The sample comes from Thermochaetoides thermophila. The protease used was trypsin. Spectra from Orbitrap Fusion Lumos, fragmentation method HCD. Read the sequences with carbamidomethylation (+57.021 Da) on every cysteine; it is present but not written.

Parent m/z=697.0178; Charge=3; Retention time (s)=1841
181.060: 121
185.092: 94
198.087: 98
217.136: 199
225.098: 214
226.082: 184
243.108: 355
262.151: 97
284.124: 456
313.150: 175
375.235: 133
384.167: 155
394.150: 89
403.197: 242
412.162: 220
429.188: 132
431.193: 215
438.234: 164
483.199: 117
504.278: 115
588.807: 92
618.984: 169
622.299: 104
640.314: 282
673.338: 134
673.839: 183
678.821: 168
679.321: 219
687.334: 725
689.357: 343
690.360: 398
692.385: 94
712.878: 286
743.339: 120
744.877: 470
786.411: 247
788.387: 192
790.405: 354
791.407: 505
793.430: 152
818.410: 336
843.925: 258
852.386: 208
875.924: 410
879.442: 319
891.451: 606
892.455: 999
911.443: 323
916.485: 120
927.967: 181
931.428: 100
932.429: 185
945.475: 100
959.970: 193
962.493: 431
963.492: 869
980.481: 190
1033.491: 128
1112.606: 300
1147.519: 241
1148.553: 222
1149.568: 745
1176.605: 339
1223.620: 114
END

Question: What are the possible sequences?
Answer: {"AVPADFPSQPVKTETQAM[Oxidation]R": "secure, 99%"}

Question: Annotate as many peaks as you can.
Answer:
int PAD 284.124
int PSQ 313.150
int PADF 431.193
y10^2 588.807
y5 622.299
y17^3 640.314
y18^3 673.338
y13-64^2 712.878
y13^2 744.877
y14-64^2 786.411
y7-64 788.387
y14^2 818.410
y15-64^2 843.925
y7 852.386
y15^2 875.924
y16-64^2 879.442
y16^2 911.443
y8-64 916.485
y17-64^2 927.967
y17^2 959.970
y8 980.481
y10-64 1112.606
y10 1176.605